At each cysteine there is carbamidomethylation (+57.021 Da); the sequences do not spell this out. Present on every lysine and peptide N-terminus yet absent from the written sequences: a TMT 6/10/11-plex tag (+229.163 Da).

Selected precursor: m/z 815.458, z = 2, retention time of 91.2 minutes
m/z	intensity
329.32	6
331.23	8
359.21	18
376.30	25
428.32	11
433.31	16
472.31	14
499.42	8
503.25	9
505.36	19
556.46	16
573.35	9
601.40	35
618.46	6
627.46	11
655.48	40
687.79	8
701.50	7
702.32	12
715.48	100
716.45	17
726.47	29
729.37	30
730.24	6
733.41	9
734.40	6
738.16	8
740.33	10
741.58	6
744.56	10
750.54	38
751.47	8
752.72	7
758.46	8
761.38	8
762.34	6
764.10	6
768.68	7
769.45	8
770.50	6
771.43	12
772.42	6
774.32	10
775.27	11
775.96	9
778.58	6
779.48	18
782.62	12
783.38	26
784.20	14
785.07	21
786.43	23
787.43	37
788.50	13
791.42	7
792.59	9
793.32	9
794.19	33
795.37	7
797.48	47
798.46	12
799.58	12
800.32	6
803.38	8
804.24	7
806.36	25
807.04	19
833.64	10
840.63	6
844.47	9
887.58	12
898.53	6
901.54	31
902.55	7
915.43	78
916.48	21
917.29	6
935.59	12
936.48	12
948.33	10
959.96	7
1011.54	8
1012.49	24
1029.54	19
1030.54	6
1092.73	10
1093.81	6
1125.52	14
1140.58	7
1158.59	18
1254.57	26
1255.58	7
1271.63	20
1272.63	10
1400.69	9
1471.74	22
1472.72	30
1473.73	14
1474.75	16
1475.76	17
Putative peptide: ELEQGEPIEK
Match probability: 99%
PTMs: only the fixed ones
Chemical formula: C66[13C]8H122N14[15N]2O24
Calculated mass: 1628.9027 Da
Matched intensity: 43%
Bonds covered: 9 of 9
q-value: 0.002
Protein match: Fermitin family homolog 1 (Fermt1, P59113)
Position in protein: 408-417
Species: Mus musculus
Stretches of unproven order: none
Interpreted peaks:
376.30,y1
505.36,y2
618.46,y3
715.48,y4
844.47,y5
901.54,y6
1029.54,y7
1158.59,y8
1271.63,y9
359.21,b1
472.31,b2
601.40,b3
729.37,b4
786.43,b5
915.43,b6
1012.49,b7
1125.52,b8
1254.57,b9
1011.54,y7-18
1140.58,y8-18
769.45,b5-17
898.53,b6-17
331.23,a1
573.35,a3
701.50,a4
758.46,a5
806.36,parent-18^2
716.45,y4 isotope
730.24,b4 isotope
902.55,y6 isotope
916.48,b6 isotope
1030.54,y7 isotope
1255.58,b9 isotope
1272.63,y9 isotope

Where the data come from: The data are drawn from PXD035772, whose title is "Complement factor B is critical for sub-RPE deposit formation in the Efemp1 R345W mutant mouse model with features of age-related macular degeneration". Sample source (organism): Mus musculus. Whole eyes minus lens; reduction, alkylation, ethanol-chloroform precipitation, trypsin digestion, TMT11 labelling, pooled, high-pH reversed-phase fractionation into 12 fractions, SPS-MS3 on Orbitrap Fusion Lumos. Digestion of the proteins employed trypsin. The instrument in this experiment was Orbitrap Fusion Lumos; ions were fragmented by CID. MS2 resolution: low (0.5 m/z tolerance).